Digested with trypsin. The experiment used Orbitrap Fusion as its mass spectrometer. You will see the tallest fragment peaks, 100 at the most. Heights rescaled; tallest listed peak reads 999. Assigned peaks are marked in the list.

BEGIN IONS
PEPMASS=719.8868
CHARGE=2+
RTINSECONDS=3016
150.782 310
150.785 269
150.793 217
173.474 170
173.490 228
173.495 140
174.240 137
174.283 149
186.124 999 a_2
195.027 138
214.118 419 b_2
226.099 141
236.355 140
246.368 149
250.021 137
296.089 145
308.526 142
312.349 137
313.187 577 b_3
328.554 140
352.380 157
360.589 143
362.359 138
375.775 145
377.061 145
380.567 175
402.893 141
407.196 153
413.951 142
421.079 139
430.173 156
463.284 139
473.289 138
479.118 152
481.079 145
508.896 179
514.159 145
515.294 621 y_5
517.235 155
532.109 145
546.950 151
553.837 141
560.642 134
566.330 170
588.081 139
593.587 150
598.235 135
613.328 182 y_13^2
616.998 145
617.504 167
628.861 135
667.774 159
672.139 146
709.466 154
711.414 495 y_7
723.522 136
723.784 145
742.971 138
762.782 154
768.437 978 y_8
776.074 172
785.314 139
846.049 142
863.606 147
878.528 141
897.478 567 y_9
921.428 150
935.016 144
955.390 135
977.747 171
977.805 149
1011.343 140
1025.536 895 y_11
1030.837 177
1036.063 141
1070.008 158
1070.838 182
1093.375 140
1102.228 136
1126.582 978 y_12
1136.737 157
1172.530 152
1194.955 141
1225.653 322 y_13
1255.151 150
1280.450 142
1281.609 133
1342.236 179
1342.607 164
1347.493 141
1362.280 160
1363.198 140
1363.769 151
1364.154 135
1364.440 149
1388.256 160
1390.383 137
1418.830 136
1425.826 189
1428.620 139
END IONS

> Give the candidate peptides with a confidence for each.
NVVTGAEGPVPATAR
Probability: 99%
Also possible: none

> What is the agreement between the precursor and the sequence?
With a calculated m/z of 719.8861, the error comes to +1.0 ppm.

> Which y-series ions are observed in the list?
y5, y7, y8, y9, y11, y12 and y13.

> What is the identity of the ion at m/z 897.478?
The peak at m/z 897.478 is the ion y_9, which here means the last 9 residues (EGPVPATAR), charge 1+.

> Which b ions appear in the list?
b2 and b3.